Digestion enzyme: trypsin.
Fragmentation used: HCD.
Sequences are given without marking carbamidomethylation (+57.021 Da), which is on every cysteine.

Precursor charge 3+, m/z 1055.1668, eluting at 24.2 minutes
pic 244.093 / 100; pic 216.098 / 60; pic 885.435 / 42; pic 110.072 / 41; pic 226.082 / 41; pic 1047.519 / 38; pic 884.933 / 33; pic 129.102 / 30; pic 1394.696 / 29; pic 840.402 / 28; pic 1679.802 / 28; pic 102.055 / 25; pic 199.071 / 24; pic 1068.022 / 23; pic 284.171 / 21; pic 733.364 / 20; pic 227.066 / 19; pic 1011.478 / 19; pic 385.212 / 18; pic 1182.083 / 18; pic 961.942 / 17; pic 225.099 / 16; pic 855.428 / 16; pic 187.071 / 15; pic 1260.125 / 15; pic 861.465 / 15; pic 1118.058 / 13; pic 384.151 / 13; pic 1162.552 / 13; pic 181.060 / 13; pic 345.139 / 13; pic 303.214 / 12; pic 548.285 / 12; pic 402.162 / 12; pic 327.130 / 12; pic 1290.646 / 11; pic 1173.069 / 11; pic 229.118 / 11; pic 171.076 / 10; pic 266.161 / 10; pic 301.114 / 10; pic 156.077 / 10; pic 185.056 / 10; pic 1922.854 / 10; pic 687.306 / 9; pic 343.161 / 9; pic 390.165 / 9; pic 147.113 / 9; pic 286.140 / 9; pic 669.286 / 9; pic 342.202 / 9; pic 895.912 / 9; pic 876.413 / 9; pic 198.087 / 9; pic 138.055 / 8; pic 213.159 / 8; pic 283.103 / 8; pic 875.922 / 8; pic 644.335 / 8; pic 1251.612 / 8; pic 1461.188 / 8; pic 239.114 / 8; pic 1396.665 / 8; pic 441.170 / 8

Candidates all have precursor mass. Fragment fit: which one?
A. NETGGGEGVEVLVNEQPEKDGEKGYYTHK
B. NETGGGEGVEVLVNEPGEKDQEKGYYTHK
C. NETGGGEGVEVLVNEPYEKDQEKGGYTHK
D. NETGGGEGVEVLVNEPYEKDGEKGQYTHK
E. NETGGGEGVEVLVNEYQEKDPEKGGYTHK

NETGGGEGVEVLVNEPYEKDGEKGQYTHK, labeled D.

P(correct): 99%
Marked peaks: 102.055 immonium E, 110.072 immonium H, 129.102 y1-H2O+, 147.113 y1+, 187.071 int GE, 213.159 int VL, 216.098 a2+, 226.082 b2-H2O+, 227.066 b2-NH3+, 229.118 int VE, 239.114 int TH, 244.093 b2+, 266.161 y2-H2O+, 284.171 y2+, 286.140 int EGV, 301.114 int GGGE, 327.130 b3-H2O+, 342.202 int EVL, 343.161 int VNE, 345.139 b3+, 384.151 b4-H2O+, 385.212 y3+, 390.165 int EPY, 402.162 b4+, 441.170 b5-H2O+, 548.285 y4+, 733.364 y6+, 840.402 y14++, 861.465 y7+, 895.912 y15-H2O++, 961.942 y16++, 1011.478 y17++, 1047.519 y9+, 1068.022 y18++, 1162.552 y10+, 1173.069 y20-H2O++, 1182.083 y20++, 1251.612 y22-NH3++, 1260.125 y22++, 1290.646 y11+, 1679.802 y14+, 1922.854 y16+